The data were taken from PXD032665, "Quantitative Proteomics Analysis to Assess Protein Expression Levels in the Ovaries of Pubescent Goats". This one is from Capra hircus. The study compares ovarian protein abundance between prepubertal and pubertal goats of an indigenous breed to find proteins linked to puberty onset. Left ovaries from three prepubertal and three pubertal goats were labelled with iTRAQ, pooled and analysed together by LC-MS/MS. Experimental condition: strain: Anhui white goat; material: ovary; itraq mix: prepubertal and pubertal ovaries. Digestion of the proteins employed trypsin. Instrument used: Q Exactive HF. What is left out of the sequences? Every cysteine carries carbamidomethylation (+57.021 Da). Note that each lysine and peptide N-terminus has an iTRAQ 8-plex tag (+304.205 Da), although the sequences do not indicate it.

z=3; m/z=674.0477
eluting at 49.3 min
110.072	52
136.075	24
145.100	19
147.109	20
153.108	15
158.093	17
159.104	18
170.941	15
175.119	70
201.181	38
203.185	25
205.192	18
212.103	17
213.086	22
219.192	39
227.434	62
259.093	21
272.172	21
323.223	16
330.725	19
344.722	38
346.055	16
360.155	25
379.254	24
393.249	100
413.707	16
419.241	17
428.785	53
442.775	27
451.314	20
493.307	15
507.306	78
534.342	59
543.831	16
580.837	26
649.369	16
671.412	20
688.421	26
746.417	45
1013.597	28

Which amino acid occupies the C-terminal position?
Arginine, written R.

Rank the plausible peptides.
RINPVEFNPDFIVR, probability 0.99

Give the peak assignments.
175.119 is y1 +R; 534.342 is y4 +FIV; 649.369 is y5 +D; 746.417 is y6 +P; 344.722 is b3++ +RIN; 393.249 is b4++ +P; 1013.597 is b6 +VE; 507.306 is b6++; 580.837 is b7++ +F; 158.093 is y1-NH3; 671.412 is b3-NH3; 212.103 is int. NP; 213.086 is int. PD; 360.155 is int. PDF

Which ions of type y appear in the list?
y1, y4, y5 and y6.